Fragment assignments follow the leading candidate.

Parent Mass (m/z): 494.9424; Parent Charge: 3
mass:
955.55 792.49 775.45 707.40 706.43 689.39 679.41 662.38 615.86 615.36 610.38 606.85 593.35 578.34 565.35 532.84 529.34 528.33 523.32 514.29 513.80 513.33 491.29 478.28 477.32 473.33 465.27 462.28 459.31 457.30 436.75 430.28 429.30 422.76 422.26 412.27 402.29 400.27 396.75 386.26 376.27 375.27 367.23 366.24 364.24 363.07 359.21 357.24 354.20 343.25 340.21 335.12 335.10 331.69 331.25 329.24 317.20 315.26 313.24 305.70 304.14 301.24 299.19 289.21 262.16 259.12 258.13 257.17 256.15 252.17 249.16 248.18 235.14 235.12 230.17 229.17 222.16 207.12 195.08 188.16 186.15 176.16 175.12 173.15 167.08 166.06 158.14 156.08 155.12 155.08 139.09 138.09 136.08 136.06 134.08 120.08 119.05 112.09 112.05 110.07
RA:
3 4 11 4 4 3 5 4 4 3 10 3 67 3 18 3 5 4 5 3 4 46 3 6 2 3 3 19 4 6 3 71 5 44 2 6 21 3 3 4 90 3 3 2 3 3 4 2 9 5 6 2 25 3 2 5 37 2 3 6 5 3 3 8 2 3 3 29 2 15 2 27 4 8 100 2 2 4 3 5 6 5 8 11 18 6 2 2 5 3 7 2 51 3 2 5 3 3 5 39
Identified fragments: 376.27 y1, 513.33 y2, 257.17 y2^2+, 610.38 y3, 305.70 y3^2+, 317.20 b1, 430.28 b2, 593.35 b3, 706.43 b4, 679.41 y4-98, 340.21 y4-98^2+, 792.49 y5-98, 396.75 y5-98^2+, 955.55 y6-98, 478.28 y6-98^2+, 412.27 b2-18, 775.45 b5-98, 289.21 a1, 402.29 a2, 565.35 a3, 462.28 parent-98^3+, 207.12 int. PH-28, 235.12 int. PH, 110.07 imm(H), 136.08 imm(Y), 230.17 cleaved tag
Candidate: [+229.1629]-SIYIS[+79.9663]PHK[+229.1629]
Chance of being right: 0.99
Competing matches: none close
Modified residues: a TMT 6/10/11-plex tag on the N-terminus, phosphorylation on S5 and a TMT 6/10/11-plex tag on K8 | Formula: C60[13C]8H110N13[15N]2O19P | Precursor mass error: +0.3 ppm | Explained intensity: 63% | Backbone bonds with an ion: 7 of 7 | From protein: Retinoblastoma-like protein 1 (RBL1, P28749) | Residues whose order the peaks leave open: none

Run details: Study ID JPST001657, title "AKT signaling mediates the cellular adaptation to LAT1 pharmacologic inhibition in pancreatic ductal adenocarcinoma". Species of origin: Homo sapiens. Protein cleavage by trypsin. The experiment used Q Exactive as its mass spectrometer.